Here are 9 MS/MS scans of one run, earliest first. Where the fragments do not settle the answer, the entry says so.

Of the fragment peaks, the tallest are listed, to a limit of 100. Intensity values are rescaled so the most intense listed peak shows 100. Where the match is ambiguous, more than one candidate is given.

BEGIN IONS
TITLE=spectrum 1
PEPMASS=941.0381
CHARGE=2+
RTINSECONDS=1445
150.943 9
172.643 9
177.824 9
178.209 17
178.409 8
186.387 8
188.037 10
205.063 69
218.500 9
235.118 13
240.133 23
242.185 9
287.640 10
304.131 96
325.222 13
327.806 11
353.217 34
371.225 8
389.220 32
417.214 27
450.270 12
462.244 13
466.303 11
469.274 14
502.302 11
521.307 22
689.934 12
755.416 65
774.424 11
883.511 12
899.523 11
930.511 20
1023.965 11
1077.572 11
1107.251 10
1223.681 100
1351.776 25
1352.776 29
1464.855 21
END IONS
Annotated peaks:
m/z 450.27: y_3
m/z 521.31: y_4
m/z 755.42: y_6
m/z 883.51: y_7
m/z 1223.68: y_11
m/z 1351.78: y_12
m/z 1464.86: y_13
m/z 205.06: b_2
m/z 304.13: b_3
m/z 417.21: b_4
m/z 240.13: b_3-CH4SO
m/z 353.22: b_4-CH4SO
m/z 466.30: b_5-CH4SO
m/z 389.22: a_4
m/z 235.12: internal-PH
m/z 242.19: internal-IK
m/z 325.22: internal-VKP
m/z 462.24: internal-PHAK(fo)
m/z 469.27: internal-PGSVK
m/z 1352.78: y_12 iso1
Peptide: GM(ox)VIIKPGSVKPHAK(fo)FK 85%
Molecular formula: C87H145N23O21S; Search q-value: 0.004; Neutral mass: 1880.062 Da

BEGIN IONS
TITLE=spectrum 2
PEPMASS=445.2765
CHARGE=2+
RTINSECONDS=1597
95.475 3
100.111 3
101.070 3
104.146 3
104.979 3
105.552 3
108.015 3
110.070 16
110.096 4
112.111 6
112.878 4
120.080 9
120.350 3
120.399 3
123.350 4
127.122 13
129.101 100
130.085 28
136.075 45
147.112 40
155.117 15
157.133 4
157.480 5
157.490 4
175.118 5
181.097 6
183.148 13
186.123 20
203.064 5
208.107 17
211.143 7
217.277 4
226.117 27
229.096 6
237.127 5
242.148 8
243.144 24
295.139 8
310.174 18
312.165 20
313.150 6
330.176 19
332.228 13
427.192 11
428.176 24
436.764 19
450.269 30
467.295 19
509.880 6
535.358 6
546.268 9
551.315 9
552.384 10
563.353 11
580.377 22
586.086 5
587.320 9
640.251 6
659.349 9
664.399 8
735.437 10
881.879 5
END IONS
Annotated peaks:
m/z 147.11: y_1
m/z 310.17: y_2
m/z 551.32: y_5
m/z 664.40: y_6
m/z 735.44: y_7
m/z 155.12: b_1
m/z 467.30: b_5
m/z 580.38: b_6
m/z 129.10: y_1-H2O
m/z 130.09: y_1-NH3
m/z 450.27: b_5-NH3
m/z 563.35: b_6-NH3
m/z 127.12: a_1
m/z 552.38: a_6
m/z 436.76: precursor-NH3²⁺
m/z 242.15: internal-AIG
m/z 136.08: Imm-Y
Peptide: (+26)-KAIGALYK 90%
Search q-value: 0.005; Neutral mass: 888.538 Da

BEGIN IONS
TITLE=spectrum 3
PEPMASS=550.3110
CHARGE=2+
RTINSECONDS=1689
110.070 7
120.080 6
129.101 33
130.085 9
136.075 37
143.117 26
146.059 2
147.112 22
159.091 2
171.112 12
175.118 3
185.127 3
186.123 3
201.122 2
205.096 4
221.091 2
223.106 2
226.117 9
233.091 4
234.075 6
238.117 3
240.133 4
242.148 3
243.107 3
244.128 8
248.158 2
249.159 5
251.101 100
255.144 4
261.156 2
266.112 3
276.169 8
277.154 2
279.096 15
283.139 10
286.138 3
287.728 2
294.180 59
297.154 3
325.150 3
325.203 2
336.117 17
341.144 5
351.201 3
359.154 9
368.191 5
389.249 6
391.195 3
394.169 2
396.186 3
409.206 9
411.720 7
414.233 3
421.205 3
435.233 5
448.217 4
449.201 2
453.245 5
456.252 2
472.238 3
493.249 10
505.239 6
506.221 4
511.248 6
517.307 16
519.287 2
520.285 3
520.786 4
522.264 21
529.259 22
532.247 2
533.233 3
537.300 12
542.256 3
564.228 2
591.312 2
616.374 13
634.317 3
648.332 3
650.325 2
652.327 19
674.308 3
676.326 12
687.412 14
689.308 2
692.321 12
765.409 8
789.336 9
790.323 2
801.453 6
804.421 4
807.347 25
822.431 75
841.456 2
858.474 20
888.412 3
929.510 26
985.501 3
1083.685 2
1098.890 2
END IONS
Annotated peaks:
m/z 389.25: y_3
m/z 517.31: y_4
m/z 616.37: y_5
m/z 687.41: y_6
m/z 801.45: y_7
m/z 858.47: y_8
m/z 929.51: y_9
m/z 171.11: b_2
m/z 242.15: b_3
m/z 186.12: y_1-NH3
m/z 456.25: y_9-H2O²⁺
m/z 396.19: b_5-NH3
m/z 143.12: a_2
Peptide: GIAGNAVQSVR(me2) 85%
Molecular formula: C46H82N16O15; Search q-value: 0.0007; Neutral mass: 1098.607 Da

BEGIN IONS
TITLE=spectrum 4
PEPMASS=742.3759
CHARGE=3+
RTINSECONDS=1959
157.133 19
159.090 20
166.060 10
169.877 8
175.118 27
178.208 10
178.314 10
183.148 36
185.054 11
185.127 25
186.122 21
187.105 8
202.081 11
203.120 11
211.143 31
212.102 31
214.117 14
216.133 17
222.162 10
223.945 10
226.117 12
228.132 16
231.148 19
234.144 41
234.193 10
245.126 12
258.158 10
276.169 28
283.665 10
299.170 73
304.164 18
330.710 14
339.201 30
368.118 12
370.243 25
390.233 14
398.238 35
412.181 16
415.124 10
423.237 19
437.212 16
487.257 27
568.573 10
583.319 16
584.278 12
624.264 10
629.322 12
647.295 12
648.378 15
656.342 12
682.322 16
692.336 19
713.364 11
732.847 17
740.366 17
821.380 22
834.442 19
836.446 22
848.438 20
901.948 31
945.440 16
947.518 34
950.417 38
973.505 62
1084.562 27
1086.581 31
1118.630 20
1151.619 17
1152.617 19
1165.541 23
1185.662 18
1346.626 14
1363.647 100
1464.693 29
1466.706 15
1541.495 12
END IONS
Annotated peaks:
m/z 692.34: y_4
m/z 821.38: y_5
m/z 950.42: y_6
m/z 1165.54: y_8
m/z 1363.65: y_10
m/z 682.32: y_10²⁺
m/z 1464.69: y_11
m/z 732.85: y_11²⁺
m/z 901.95: y_14²⁺
m/z 276.17: b_2
m/z 423.24: b_3
m/z 186.12: y_1-NH3
m/z 1346.63: y_10-NH3
m/z 258.16: b_2-H2O
m/z 339.20: internal-PLQ
Peptide: FKFPLQTPTSKEEYYYR(me2) 55%
Neutral mass: 2224.106 Da

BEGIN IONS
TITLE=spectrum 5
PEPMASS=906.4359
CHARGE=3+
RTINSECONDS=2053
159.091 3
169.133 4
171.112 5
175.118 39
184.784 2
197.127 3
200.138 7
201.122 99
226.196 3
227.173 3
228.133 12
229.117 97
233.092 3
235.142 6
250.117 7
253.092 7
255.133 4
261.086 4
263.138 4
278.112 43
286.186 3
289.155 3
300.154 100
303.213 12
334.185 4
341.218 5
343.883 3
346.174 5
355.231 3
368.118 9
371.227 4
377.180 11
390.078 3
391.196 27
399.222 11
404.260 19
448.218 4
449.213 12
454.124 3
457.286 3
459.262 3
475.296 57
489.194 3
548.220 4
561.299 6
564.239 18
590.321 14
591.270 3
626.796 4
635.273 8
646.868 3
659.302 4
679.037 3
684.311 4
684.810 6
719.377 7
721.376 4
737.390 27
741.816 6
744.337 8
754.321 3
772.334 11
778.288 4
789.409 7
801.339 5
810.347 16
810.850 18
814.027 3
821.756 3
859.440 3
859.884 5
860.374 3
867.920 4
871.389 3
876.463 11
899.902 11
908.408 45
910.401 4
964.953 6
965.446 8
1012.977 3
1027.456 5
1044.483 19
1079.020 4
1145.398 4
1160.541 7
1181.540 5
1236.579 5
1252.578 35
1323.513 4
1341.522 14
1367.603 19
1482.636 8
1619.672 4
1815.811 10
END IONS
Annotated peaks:
m/z 175.12: y_1
m/z 303.21: y_2
m/z 404.26: y_3
m/z 475.30: y_4
m/z 590.32: y_5
m/z 737.39: y_6
m/z 1044.48: y_8
m/z 1181.54: y_9
m/z 591.27: y_9²⁺
m/z 1252.58: y_10
m/z 626.80: y_10²⁺
m/z 1367.60: y_11
m/z 684.31: y_11²⁺
m/z 1482.64: y_12
m/z 741.82: y_12²⁺
m/z 810.35: y_13²⁺
m/z 859.88: y_14²⁺
m/z 1815.81: y_15
m/z 908.41: y_15²⁺
m/z 964.95: y_16²⁺
m/z 229.12: b_2
m/z 300.15: b_3
m/z 399.22: b_4
m/z 789.41: b_7
m/z 286.19: y_2-NH3
m/z 457.29: y_4-H2O
m/z 719.38: y_6-H2O
m/z 876.46: y_7-NH3
m/z 1027.46: y_8-NH3
m/z 801.34: y_13-H2O²⁺
m/z 899.90: y_15-NH3²⁺
m/z 1012.98: y_17-NH3²⁺
m/z 1236.58: y_21-NH3²⁺
m/z 659.30: b_6-NH3
m/z 201.12: a_2
m/z 371.23: a_4
m/z 169.13: internal-PV-CO
m/z 171.11: internal-AV
m/z 197.13: internal-PV
m/z 200.14: internal-NL-CO
m/z 227.17: internal-LI
m/z 228.13: internal-NL
m/z 235.14: internal-VY-CO
m/z 250.12: internal-YN-CO
m/z 253.09: internal-HD
m/z 263.14: internal-VY
m/z 278.11: internal-YN
m/z 334.19: internal-PVH
m/z 341.22: internal-NLI
m/z 368.12: internal-HDD
m/z 377.18: internal-VYN
m/z 391.20: internal-YNL
m/z 448.22: internal-AVYN
m/z 449.21: internal-PVHD
m/z 564.24: internal-PVHDD
m/z 635.27: internal-PVHDDA
m/z 684.81: y_11²⁺ iso1
m/z 810.85: y_13²⁺ iso1
Peptide: DIAVYNLIPVHDDAHC(triox)RFDATKR 90%
Molecular formula: C117H181N35O38S; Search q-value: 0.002; Neutral mass: 2716.286 Da

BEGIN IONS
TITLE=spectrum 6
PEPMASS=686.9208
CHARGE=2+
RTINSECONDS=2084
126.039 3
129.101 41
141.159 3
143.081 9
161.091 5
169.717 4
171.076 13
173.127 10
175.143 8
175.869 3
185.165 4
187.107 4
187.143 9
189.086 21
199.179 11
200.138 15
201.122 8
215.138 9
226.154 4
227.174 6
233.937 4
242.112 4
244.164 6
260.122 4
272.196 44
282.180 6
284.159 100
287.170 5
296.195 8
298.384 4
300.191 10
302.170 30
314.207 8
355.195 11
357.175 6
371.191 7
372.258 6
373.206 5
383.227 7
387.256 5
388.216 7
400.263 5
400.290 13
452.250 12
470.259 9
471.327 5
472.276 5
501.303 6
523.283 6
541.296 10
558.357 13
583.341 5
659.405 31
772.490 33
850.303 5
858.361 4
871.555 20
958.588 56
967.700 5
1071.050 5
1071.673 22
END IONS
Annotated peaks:
m/z 244.16: y_2
m/z 400.29: y_3
m/z 471.33: y_4
m/z 558.36: y_5
m/z 659.41: y_6
m/z 772.49: y_7
m/z 871.56: y_8
m/z 958.59: y_9
m/z 1071.67: y_10
m/z 189.09: b_2
m/z 302.17: b_3
m/z 129.10: y_1-H2O
m/z 226.15: y_2-H2O
m/z 171.08: b_2-H2O
m/z 284.16: b_3-H2O
m/z 583.34: b_6-H2O
m/z 161.09: a_2
m/z 173.13: internal-LS-CO
m/z 187.11: internal-SV
m/z 187.14: internal-TL-CO
m/z 199.18: internal-LL-CO
m/z 201.12: internal-LS
m/z 215.14: internal-TL
m/z 227.17: internal-LL
m/z 242.11: internal-TSA-H2O
m/z 260.12: internal-TSA
m/z 282.18: internal-LSV-H2O
m/z 296.20: internal-LLS-H2O
m/z 300.19: internal-LSV
m/z 314.21: internal-LLS
m/z 373.21: internal-LTSA
Peptide: STLLSVLTSAK(me2)PK 85%
Molecular formula: C62H113N15O19; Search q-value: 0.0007; Neutral mass: 1371.827 Da

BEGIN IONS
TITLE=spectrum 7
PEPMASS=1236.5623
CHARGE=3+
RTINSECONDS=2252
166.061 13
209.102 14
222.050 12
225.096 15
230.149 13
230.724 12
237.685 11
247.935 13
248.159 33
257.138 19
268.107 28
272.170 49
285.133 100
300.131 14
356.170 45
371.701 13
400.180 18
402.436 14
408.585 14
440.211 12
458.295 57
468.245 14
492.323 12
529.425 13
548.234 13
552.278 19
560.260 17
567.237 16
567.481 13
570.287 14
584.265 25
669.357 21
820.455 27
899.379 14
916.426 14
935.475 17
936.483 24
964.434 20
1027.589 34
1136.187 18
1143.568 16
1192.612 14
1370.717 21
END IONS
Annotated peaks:
m/z 248.16: y_2
m/z 458.30: y_4
m/z 820.46: y_8
m/z 935.48: y_9
m/z 468.25: y_9²⁺
m/z 1143.57: y_11
m/z 285.13: b_2
m/z 356.17: b_3
m/z 560.26: b_5
m/z 916.43: b_9
m/z 230.15: y_2-H2O
m/z 257.14: a_2
m/z 209.10: internal-HA
m/z 936.48: y_9 iso1
Peptide: FHAGFAGDLSKEDADFM(ox)FASQGAFHAN(deam)GFGTPITK selected as M+1 90%
Molecular formula: C168H236N42O52S; Neutral mass: 3706.665 Da (M+1 peak)

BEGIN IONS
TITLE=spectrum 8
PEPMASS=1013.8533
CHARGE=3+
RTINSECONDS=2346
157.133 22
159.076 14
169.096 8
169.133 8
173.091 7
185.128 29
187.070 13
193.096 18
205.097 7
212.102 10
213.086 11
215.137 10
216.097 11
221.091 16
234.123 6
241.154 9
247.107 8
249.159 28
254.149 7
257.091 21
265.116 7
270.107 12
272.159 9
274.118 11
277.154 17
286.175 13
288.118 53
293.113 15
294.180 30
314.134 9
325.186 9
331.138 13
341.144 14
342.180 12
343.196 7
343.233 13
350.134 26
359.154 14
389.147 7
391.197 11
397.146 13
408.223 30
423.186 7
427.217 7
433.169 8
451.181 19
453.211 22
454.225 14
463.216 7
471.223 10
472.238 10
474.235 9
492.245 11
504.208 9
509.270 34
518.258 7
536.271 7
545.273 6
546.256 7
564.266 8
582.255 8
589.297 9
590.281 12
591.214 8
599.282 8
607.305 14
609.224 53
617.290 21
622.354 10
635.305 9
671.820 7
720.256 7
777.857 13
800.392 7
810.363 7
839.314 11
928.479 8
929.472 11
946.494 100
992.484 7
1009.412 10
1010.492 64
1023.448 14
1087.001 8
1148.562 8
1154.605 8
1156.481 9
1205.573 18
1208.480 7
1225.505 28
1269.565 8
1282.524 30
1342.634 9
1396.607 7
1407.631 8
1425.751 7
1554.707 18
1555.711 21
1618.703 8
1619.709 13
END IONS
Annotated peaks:
m/z 343.23: y_3
m/z 1154.61: y_10
m/z 1425.75: y_13
m/z 221.09: b_2
m/z 617.29: b_6
m/z 599.28: b_6-H2O
m/z 1342.63: b_12-NH3
m/z 671.82: b_12-NH3²⁺
m/z 193.10: a_2
m/z 589.30: a_6
Peptide: GYVPAEENKKQN(deam)AAIGTIFTDSIFTPVK 25% / GYVPAEEN(deam)KKQNAAIGTIFTDSIFTPVK 25% / GYVPAEENKKQ(deam)NAAIGTIFTDSIFTPVK 5%
Neutral mass: 3038.538 Da

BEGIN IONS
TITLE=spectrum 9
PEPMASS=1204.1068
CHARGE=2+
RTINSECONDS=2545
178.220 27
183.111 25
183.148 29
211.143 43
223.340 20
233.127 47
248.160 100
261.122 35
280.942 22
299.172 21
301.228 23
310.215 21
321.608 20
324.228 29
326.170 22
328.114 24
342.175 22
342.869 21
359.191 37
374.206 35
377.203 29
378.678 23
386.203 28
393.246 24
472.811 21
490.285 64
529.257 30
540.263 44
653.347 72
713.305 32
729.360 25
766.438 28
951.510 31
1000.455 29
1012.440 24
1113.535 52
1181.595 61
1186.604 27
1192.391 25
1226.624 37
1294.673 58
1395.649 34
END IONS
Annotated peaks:
m/z 248.16: y_2
m/z 377.20: y_3
m/z 490.29: y_4
m/z 653.35: y_5
m/z 766.44: y_6
m/z 951.51: y_8
m/z 1181.60: y_10
m/z 1294.67: y_11
m/z 386.20: b_3
m/z 713.31: b_6
m/z 1000.46: b_9
m/z 1113.54: b_10
m/z 1226.62: b_11
m/z 359.19: y_3-H2O
m/z 299.17: internal-ANL
m/z 328.11: internal-PDD
Peptide: (ac)-KTNPDDSSLILTEANLYLETK 45%
Neutral mass: 2406.199 Da

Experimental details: The sample analysed here came from Flavobacterium johnsoniae UW101. The study characterises the O-glycoproteome of the gliding Bacteroidota bacterium Flavobacterium johnsoniae, identifying glycosylation sites and the major glycan structure. Cells were fractionated into membrane (cell envelope), soluble and culture fluid fractions. Each fraction was separated by SDS-PAGE into 12 bands and analysed. Experimental condition: strain: UW101; material: soluble fraction; extract: SDS-PAGE gel bands, trypsin digest. The digestion used trypsin. What were the spectra measured on? Orbitrap Fusion Lumos.